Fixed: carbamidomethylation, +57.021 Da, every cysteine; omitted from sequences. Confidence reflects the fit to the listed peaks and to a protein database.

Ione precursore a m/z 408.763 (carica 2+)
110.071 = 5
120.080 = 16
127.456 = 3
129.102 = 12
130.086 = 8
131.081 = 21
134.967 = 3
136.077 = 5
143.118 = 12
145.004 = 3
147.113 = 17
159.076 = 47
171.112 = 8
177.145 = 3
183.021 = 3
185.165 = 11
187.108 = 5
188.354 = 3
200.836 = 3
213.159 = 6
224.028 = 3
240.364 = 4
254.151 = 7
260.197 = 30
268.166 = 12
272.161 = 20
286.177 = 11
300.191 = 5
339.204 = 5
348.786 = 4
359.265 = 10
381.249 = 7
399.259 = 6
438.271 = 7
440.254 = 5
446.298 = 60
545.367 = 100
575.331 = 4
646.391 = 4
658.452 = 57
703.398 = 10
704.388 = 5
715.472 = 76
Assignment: TGLVSVLK
Chance of being right: 99%
Modifications: none
Formula: C37H69N9O11
Theoretical neutral mass: 815.5117 Da
Explained intensity: 84%
Protein: Periplasmic binding protein domain-containing protein (FEAC_28220, A0A0D8FQN3)
Residues: 217-224
Cleavage: one end was not made by the enzyme
Residues the ladder does not order: none
Fragment ions: y(1) = 147.11 | y(2) = 260.20 | y(3) = 359.27 | y(4) = 446.30 | y(5) = 545.37 | y(6) = 658.45 | y(7) = 715.47 | b(2) = 159.08 | b(3) = 272.16 | y(1)-H2O = 129.10 | y(1)-NH3 = 130.09 | b(3)-H2O = 254.15 | b(5)-H2O = 440.25 | a(2) = 131.08 | internal GL-CO = 143.12 | internal GL = 171.11 | internal LV-CO = 185.17 | internal VS = 187.11 | internal LV = 213.16 | internal VSV-H2O = 268.17 | internal VSV = 286.18 | internal LVS = 300.19 | internal LVSV = 399.26

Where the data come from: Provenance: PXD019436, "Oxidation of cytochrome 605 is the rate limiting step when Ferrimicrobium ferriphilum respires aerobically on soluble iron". The sample was sourced from Ferrimicrobium acidiphilum DSM 19497. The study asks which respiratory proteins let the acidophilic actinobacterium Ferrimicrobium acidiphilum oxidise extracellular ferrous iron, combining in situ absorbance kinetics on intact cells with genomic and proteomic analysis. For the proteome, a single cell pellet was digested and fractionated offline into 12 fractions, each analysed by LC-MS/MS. The sample: strain: DSM 19497; material: cells. Enzymatic digestion was performed using trypsin. Fragment spectra were generated by HCD and measured on Orbitrap Fusion.